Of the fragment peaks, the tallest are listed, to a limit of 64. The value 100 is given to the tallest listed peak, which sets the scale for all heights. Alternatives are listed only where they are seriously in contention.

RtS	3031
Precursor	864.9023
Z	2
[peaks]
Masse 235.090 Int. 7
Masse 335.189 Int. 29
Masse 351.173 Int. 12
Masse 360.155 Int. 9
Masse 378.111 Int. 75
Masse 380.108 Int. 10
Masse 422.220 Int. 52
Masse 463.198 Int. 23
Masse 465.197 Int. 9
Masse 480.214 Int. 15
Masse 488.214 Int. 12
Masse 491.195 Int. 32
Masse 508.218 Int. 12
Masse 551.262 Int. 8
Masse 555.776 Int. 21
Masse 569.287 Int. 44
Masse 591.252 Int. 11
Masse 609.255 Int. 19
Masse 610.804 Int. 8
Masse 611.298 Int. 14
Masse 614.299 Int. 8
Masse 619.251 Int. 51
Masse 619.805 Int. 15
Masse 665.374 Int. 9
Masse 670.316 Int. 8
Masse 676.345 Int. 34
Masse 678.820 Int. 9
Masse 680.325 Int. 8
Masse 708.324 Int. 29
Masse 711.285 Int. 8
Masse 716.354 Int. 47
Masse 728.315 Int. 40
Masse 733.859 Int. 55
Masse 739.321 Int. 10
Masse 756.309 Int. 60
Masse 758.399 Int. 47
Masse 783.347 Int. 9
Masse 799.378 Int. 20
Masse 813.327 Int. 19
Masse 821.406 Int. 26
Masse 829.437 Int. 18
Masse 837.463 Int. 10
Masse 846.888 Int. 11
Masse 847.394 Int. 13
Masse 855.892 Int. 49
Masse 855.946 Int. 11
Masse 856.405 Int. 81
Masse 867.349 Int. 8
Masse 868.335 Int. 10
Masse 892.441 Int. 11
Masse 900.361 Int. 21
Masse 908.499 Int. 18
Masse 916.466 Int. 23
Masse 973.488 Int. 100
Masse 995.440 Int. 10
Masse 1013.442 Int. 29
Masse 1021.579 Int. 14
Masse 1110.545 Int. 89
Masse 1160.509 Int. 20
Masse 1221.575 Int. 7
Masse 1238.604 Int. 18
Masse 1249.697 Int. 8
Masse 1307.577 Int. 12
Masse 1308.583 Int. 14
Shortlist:
1. MMDLQHGSLFFSTSK (99%)
Modified residues: none; Precursor error: -6.4 ppm; Explained intensity: 71%; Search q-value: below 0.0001; Neutral mass: 1727.790 Da; Specificity: one end was not made by the enzyme; Order taken from the database: T13-K15
Explained peaks:
235.090 → a(2)
335.189 → y(3)
360.155 → int(MDL)
378.111 → b(3)
422.220 → y(4)
463.198 → a(4)
488.214 → int(MDLQ)
491.195 → b(4)
555.776 → y(10)^2
569.287 → y(5)
591.252 → a(5)
610.804 → y(11)-H2O^2
611.298 → y(11)-NH3^2
619.251 → b(5)
619.805 → y(11)^2
676.345 → y(12)^2
716.354 → y(6)
728.315 → a(6)
733.859 → y(13)^2
739.321 → b(13)-H2O^2
756.309 → b(6)
799.378 → y(14)^2
813.327 → b(7)
829.437 → y(7)
855.892 → parent-H2O^2
900.361 → b(8)
916.466 → y(8)
973.488 → y(9)
995.440 → b(9)-H2O
1013.442 → b(9)
1110.545 → y(10)
1160.509 → b(10)
1221.575 → y(11)-NH3
1238.604 → y(11)
1307.577 → b(11)
1308.583 → b(11) M+1

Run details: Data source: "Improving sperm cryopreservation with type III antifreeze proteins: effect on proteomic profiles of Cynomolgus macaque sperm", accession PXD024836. The study asks how antifreeze protein III (AFP III) protects cynomolgus macaque sperm during cryopreservation. Sperm proteomes of three groups were compared: fresh sperm, sperm frozen-thawed without AFP III, and sperm frozen-thawed with 0.1 µg/ml AFP III. Experimental condition: organism: Macaca fascicularis; material: sperm. Protease for the digest: trypsin. The mass spectrometer was timsTOF Pro.